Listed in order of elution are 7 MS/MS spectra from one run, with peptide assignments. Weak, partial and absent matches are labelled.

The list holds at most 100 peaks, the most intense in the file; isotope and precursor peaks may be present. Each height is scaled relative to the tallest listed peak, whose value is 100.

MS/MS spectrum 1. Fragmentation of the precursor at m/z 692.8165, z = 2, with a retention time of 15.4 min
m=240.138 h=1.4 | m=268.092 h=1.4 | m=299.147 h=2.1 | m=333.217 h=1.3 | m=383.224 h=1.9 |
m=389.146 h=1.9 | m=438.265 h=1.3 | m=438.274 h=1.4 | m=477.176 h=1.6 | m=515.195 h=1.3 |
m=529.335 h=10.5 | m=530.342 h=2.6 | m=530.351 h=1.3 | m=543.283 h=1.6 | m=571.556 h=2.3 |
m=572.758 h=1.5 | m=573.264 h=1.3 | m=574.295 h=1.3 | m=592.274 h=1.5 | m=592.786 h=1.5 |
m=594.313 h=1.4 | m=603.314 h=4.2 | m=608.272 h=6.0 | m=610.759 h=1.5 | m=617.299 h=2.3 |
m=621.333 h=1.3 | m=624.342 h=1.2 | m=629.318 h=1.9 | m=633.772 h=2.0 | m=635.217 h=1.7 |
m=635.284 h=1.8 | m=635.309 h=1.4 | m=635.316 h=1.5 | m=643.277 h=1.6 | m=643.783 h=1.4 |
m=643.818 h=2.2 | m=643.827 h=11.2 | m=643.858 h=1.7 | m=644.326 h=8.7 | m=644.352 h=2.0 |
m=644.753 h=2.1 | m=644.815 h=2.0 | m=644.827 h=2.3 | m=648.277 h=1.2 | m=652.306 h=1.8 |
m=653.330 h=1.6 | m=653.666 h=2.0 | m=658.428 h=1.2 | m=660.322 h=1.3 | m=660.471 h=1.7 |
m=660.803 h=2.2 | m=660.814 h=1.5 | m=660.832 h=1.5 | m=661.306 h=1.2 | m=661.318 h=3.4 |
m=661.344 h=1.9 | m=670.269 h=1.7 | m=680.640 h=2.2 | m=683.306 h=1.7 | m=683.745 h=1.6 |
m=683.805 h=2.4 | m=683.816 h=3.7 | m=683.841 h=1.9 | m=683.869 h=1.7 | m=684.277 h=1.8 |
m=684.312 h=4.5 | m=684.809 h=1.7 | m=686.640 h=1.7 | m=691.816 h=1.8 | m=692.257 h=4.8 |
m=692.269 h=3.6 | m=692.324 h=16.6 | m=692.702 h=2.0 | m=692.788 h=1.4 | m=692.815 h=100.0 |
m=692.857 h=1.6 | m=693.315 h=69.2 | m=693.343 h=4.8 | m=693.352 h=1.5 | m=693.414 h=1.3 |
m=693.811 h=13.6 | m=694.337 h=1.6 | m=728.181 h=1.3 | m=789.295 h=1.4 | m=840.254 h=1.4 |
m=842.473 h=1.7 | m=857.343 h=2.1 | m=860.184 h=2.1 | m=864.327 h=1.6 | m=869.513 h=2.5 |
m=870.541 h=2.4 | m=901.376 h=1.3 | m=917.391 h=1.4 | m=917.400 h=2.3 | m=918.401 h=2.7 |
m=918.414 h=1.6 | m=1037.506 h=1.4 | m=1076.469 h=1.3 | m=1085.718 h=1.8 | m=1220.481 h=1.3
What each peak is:
692.815	precursor^2+
693.315	precursor^2+ iso1
643.827	precursor-H3PO4^2+
529.335	y5
644.326	precursor-H3PO4^2+ iso1
684.312	precursor-NH3^2+
530.342	y5 iso1
869.513	y8
683.805	precursor-H2O^2+
684.809	precursor-NH3^2+ iso1
543.283	y10-H3PO4^2+
477.176	b8^2+
592.274	y10^2+
610.759	b11-H2O^2+
660.814	precursor-CH4SO^2+
728.181	b6
515.195	b5-H3PO4
1220.481	b11-H2O
333.217	y3
Candidate: SNM(+15.99)S(+79.97)PDKPVSVK (high)
Calculated mass: 1383.6105 Da
Precursor mass error: +5.7 ppm
Cleavages seen: 6 of 11

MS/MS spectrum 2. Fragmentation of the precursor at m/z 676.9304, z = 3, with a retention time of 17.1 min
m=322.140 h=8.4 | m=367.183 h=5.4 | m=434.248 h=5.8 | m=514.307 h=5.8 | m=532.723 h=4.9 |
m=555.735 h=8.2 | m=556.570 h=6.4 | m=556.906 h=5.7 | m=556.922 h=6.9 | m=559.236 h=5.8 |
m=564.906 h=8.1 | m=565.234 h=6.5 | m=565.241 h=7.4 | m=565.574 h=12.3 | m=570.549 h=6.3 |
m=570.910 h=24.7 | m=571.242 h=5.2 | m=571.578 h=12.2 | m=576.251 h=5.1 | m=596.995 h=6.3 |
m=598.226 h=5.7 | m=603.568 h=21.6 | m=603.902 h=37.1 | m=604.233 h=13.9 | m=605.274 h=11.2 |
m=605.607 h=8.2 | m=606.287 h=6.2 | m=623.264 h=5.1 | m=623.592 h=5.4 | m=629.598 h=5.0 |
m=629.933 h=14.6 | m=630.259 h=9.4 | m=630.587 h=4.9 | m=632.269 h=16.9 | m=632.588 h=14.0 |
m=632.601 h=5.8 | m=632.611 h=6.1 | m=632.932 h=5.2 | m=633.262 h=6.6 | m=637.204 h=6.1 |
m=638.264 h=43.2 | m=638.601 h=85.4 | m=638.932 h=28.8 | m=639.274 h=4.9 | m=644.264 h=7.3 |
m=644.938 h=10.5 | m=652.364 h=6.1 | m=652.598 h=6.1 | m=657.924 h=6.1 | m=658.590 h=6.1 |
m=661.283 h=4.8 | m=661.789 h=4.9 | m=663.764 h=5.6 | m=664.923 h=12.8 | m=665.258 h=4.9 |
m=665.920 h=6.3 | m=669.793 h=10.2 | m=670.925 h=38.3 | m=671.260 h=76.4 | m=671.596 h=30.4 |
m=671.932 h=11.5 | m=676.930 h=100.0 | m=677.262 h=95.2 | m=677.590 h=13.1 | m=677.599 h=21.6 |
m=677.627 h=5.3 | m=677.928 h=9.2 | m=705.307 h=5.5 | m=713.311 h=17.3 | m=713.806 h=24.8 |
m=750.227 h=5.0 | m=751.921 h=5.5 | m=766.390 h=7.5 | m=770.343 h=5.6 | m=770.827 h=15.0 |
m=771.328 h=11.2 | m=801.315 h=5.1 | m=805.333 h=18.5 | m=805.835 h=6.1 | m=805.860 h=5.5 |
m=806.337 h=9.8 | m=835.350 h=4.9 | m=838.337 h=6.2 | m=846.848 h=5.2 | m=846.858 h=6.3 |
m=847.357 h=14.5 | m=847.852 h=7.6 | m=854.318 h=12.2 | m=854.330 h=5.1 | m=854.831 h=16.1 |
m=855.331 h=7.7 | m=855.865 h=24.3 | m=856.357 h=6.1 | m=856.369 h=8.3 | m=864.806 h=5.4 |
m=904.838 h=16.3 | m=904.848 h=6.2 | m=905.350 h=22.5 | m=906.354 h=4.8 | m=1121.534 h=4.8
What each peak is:
676.930	precursor^3+
677.262	precursor^3+ iso1
671.260	precursor-NH3^3+
670.925	precursor-H2O^3+
603.902	y15^3+ iso1
671.596	precursor-NH3^3+ iso1
713.806	y12^2+ iso1
855.865	y15-H3PO4^2+
677.599	precursor^3+ iso2
603.568	y15^3+
805.333	y14-H3PO4^2+
713.311	y12^2+
770.827	y13^2+
604.233	y15^3+ iso2
677.590	precursor^3+ iso2
671.932	precursor-NH3^3+ iso2
605.274	y10^2+
771.328	y13^2+ iso1
669.793	y11^2+
806.337	y14-H3PO4^2+ iso2
677.928	precursor^3+ iso3
322.140	b3
856.369	y15-H3PO4^2+ iso1
555.735	y9^2+
766.390	y7
644.264	precursor-H3PO4^3+
904.848	y15^2+
657.924	y16^3+
805.835	y14-H3PO4^2+ iso1
514.307	y5
864.806	b14^2+
854.330	y14^2+
661.789	y11-NH3^2+ iso1
661.283	y11-NH3^2+
Candidate: GYTS(+79.97)DSEVY(+79.97)TDHGRPGK (high)
Calculated mass: 2027.7663 Da
Precursor mass error: +1.5 ppm
Cleavages seen: 11 of 16

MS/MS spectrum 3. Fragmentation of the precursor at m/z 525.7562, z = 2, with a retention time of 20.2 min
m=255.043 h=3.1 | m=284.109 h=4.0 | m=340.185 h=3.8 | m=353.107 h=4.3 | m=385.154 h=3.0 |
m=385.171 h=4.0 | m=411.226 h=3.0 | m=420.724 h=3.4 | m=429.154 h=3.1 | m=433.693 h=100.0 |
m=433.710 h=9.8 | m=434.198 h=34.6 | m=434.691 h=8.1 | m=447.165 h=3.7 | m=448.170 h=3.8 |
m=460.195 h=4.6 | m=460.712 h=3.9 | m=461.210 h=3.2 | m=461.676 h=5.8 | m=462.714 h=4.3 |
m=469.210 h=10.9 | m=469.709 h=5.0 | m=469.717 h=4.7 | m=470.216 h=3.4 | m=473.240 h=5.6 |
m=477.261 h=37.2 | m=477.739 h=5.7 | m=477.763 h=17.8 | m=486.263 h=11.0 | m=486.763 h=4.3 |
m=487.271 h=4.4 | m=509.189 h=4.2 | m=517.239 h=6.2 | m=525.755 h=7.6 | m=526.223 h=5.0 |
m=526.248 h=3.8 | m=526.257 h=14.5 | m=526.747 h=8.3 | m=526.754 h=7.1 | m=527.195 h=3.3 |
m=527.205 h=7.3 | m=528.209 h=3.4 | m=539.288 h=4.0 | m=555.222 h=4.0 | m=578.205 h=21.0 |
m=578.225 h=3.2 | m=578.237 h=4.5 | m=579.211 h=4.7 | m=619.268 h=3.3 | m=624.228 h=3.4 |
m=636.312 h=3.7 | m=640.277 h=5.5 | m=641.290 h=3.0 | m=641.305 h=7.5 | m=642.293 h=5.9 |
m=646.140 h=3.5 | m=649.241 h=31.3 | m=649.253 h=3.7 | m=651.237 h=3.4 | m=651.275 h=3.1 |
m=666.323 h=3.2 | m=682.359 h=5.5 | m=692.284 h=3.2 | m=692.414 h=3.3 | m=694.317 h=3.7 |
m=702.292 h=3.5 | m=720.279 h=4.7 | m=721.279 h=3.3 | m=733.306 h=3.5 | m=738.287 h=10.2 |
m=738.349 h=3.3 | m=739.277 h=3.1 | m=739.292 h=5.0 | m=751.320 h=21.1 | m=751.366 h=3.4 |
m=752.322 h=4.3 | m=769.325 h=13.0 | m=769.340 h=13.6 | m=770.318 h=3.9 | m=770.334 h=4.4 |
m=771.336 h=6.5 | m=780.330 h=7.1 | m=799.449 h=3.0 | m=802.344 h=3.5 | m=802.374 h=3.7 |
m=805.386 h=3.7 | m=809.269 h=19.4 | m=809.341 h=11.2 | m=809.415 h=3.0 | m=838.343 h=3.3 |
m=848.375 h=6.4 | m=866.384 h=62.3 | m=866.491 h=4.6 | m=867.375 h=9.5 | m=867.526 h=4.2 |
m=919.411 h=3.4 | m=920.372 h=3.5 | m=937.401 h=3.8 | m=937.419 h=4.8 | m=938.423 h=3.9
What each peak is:
433.693	y6^2+
866.384	y6
434.198	y6^2+ iso1
751.320	y5-H2O
769.325	y5
469.210	y7^2+
525.755	precursor^2+
848.375	y6-H2O
517.239	precursor-NH3^2+
640.277	y4
469.709	y7^2+ iso1
937.419	y7
720.279	int(PELY(+79.97)H)
770.334	y5 iso1
752.322	y5-H2O iso1
509.189	y3-H2O
385.171	y5^2+
938.423	y7 iso1
340.185	int(PEL)
920.372	y7-NH3
919.411	y7-H2O
721.279	int(PELY(+79.97)H) iso1
411.226	b4
Candidate: IAPELY(+79.97)HK (high)
Calculated mass: 1049.4947 Da
Precursor mass error: +3.0 ppm
Cleavages seen: 4 of 7

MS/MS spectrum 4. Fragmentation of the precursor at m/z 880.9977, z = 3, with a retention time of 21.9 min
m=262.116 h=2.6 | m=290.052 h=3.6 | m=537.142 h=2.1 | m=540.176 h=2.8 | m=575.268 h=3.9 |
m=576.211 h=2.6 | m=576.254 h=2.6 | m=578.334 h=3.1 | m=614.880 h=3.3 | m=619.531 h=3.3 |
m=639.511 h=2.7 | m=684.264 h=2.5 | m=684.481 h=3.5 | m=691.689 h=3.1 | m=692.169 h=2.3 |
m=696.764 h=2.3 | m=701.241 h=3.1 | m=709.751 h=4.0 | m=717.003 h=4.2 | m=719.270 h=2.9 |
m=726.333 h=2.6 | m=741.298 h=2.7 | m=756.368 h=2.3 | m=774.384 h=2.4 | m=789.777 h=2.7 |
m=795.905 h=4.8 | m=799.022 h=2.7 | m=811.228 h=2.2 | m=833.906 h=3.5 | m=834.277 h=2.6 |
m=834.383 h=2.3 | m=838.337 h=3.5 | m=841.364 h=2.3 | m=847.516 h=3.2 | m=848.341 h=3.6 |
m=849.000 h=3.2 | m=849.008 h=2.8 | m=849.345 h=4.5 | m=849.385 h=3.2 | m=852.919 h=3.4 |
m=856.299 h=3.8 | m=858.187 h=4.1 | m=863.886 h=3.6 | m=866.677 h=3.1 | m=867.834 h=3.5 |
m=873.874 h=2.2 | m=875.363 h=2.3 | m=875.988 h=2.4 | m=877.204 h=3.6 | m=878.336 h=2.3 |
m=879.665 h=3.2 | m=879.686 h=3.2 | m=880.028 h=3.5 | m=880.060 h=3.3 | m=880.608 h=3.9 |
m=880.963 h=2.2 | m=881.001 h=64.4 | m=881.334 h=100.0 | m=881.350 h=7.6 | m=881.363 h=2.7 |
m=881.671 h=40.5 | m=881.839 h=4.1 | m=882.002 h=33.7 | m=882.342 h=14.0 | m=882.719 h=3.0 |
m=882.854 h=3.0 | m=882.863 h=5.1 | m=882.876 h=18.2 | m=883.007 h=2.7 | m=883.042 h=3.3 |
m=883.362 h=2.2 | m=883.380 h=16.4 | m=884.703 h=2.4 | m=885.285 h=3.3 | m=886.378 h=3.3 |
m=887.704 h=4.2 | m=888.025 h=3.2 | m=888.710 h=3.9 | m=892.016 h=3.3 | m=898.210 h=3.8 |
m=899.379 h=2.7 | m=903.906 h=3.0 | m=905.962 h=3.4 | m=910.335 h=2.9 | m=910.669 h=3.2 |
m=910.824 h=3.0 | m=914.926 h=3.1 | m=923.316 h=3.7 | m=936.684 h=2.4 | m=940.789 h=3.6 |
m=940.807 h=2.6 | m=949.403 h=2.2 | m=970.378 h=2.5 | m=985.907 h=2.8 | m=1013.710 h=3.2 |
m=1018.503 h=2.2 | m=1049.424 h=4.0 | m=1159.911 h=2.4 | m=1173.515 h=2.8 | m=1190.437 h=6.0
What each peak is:
881.334	precursor^3+ iso1
881.001	precursor^3+
881.671	precursor^3+ iso2
882.002	precursor^3+ iso3
1190.437	y18^2+
1049.424	y16^2+
848.341	precursor-H3PO4^3+
578.334	y4
726.333	y10^2+
262.116	b2
841.364	y12^2+
Candidate: FNDS(+79.97)EGDDTEETEDY(+79.97)RQFRK (fairly high)
Calculated mass: 2639.9691 Da
Precursor mass error: +0.8 ppm
Cleavages seen: 5 of 19

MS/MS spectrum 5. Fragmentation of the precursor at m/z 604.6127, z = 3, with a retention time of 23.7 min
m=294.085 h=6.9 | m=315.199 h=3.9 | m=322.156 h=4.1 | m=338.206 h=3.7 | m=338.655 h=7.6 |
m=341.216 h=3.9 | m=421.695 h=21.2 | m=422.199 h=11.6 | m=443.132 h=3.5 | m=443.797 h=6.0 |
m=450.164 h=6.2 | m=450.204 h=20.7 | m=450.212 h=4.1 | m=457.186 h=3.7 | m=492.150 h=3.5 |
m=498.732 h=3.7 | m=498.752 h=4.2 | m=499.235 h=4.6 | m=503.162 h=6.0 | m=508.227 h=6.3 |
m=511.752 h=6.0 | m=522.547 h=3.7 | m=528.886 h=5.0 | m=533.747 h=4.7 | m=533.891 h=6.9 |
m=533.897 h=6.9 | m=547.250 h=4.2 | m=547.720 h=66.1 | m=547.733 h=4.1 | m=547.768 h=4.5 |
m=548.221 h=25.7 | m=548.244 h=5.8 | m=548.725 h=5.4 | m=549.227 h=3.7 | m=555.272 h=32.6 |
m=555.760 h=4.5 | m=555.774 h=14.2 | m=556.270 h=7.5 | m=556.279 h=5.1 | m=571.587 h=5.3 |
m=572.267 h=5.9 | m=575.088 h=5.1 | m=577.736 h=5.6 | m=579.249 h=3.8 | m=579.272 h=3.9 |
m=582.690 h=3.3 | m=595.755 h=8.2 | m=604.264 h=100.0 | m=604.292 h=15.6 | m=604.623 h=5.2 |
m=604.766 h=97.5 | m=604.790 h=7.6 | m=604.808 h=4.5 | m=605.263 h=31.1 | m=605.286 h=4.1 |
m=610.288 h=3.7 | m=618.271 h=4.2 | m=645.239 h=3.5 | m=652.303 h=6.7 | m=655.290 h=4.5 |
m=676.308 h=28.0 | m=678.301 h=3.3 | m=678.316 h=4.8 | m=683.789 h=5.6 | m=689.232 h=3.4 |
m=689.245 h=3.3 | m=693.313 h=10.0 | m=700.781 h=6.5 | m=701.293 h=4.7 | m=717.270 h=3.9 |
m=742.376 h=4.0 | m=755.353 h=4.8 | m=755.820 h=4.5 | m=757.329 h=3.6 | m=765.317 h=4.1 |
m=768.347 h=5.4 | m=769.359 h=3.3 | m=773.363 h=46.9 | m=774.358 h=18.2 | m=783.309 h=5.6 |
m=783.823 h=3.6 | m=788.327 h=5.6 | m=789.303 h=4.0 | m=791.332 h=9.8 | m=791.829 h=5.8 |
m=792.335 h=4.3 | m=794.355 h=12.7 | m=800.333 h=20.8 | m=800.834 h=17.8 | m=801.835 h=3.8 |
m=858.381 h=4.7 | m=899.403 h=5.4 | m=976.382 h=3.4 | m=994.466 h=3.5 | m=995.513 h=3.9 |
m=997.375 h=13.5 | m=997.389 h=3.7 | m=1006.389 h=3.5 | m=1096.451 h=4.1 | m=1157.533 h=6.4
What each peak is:
800.333	y12^2+
800.834	y12^2+ iso1
794.355	y6
693.313	y5
791.332	y12-H2O^2+
533.891	y12^3+
700.781	y10^2+
1157.533	y9
791.829	y12-H2O^2+ iso1
571.587	y13^3+
655.290	b5
755.820	y11-H2O^2+
792.335	y12-H2O^2+ iso2
579.272	y9^2+
994.466	y8
Candidate: VLAQY(+79.97)YTVTDEHHR (fairly high)
Calculated mass: 1810.8040 Da
Precursor mass error: +6.8 ppm
Cleavages seen: 7 of 13

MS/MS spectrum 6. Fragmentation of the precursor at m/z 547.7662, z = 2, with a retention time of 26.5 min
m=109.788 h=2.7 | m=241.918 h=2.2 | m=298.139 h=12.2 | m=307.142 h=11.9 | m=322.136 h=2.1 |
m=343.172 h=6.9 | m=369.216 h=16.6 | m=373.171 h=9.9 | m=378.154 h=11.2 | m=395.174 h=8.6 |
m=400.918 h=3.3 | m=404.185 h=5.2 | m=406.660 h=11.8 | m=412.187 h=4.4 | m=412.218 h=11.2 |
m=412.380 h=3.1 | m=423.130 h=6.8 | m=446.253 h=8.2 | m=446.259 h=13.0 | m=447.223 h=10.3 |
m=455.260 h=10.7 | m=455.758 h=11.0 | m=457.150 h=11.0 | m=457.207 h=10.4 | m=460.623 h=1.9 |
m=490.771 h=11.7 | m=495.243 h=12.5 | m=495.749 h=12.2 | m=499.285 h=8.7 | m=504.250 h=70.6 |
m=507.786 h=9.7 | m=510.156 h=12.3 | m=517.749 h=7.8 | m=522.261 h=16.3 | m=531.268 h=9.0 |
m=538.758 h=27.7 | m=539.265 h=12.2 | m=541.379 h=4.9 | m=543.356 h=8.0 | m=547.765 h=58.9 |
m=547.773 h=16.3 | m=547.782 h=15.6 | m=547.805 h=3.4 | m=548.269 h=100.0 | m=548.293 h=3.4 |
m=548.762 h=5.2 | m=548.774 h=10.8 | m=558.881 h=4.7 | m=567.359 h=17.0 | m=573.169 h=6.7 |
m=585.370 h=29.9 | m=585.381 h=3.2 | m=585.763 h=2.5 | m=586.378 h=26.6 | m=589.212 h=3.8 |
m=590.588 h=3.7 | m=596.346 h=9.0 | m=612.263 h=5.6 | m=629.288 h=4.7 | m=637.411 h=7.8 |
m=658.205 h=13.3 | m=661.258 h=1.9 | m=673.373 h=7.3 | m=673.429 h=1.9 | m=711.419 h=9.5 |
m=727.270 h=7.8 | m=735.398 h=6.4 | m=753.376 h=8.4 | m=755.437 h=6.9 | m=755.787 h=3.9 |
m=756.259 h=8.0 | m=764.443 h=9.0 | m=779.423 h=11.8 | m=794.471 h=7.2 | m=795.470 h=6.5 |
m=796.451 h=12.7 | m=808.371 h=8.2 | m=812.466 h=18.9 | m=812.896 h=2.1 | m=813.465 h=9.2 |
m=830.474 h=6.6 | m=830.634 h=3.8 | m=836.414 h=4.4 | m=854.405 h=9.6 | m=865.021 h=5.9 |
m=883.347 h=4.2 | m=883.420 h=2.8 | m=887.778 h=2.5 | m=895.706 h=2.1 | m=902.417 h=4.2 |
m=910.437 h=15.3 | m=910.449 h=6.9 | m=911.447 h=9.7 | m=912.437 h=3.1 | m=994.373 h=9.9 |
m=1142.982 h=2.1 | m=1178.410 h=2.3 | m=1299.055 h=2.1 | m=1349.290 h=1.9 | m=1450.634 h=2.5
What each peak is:
504.250	y9^2+
547.765	precursor^2+
585.370	y5
538.758	precursor-H2O^2+
812.466	y8-H3PO4
567.359	y5-H2O
910.437	y8
495.243	y9-H2O^2+
510.156	b5
495.749	y9-H2O^2+ iso1
455.758	y9-H3PO4^2+ iso1
455.260	y9-H3PO4^2+
911.447	y8 iso1
813.465	y8-H3PO4 iso1
755.437	y7-H3PO4
423.130	b4
735.398	b8-H3PO4
412.187	b5-H3PO4
Candidate: SPGT(+79.97)SPLLSR (low) or SPGTS(+79.97)PLLSR (low)
The peaks do not settle the modification site.

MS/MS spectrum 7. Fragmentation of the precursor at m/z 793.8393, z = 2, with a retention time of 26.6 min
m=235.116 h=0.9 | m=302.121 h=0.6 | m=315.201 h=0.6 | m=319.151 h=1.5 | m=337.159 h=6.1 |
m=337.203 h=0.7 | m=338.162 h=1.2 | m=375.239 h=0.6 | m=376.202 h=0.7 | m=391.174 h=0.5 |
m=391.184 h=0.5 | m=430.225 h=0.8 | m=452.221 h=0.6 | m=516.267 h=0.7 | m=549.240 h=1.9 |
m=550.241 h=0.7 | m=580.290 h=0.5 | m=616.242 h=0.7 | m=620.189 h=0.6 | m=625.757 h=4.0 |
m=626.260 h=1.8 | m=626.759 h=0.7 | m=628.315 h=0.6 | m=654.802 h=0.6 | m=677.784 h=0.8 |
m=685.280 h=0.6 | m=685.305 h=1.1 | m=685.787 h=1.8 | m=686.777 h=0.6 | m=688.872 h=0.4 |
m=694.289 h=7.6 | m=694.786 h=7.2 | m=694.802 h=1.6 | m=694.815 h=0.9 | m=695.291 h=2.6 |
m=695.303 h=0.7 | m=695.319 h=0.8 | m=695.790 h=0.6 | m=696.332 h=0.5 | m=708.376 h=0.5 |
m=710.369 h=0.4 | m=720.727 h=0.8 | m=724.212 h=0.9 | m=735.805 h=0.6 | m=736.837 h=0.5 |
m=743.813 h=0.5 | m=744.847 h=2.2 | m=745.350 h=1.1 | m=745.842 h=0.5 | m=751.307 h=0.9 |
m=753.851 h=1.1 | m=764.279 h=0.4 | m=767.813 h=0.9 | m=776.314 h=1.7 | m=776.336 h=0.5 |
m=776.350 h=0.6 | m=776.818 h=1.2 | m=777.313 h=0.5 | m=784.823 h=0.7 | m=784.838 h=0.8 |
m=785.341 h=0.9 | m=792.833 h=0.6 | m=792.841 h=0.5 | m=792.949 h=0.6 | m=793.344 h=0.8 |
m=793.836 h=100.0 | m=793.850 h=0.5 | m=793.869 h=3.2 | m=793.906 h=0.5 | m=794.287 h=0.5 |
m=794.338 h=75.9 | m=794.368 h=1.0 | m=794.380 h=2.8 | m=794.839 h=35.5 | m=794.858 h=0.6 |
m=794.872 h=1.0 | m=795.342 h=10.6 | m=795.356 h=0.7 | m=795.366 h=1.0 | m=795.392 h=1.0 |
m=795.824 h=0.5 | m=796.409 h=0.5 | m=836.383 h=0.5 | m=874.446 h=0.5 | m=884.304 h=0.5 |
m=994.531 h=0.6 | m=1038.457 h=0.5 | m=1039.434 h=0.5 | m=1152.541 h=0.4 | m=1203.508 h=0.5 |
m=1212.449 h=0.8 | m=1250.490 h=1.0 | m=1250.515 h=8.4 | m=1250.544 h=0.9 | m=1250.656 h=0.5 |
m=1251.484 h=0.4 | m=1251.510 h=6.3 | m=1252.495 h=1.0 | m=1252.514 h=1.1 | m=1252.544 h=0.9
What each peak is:
793.836	precursor^2+
1250.515	y10
694.289	y11^2+
694.786	y11^2+ iso1
337.159	b3
625.757	y10^2+
695.291	y11^2+ iso2
744.847	precursor-H3PO4^2+
549.240	b5
685.787	y11-NH3^2+
626.260	y10^2+ iso1
319.151	b3-H2O
338.162	b3 iso1
745.350	precursor-H3PO4^2+ iso1
1212.449	b10
550.241	b5 iso1
626.759	y10^2+ iso2
784.823	precursor-H2O^2+
685.280	y11-H2O^2+
375.239	y3
695.790	y11^2+ iso3
708.376	y6
Candidate: AQHPDY(+79.97)SFGELSR (fairly high) or AQHPDYS(+79.97)FGELSR (very low)
The peaks do not settle the modification site.
Calculated mass: 1585.6562 Da
Precursor mass error: +4.9 ppm
Cleavages seen: 5 of 12

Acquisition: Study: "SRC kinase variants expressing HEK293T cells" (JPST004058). In terms of species, the sample is from Homo sapiens. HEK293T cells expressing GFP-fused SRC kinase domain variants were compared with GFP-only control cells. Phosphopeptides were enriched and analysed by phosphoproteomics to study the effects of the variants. Sample details: strain: HEK293T; material: cell lysate; extract: TiO2 phosphopeptide enrichment. The peptides result from digestion with trypsin.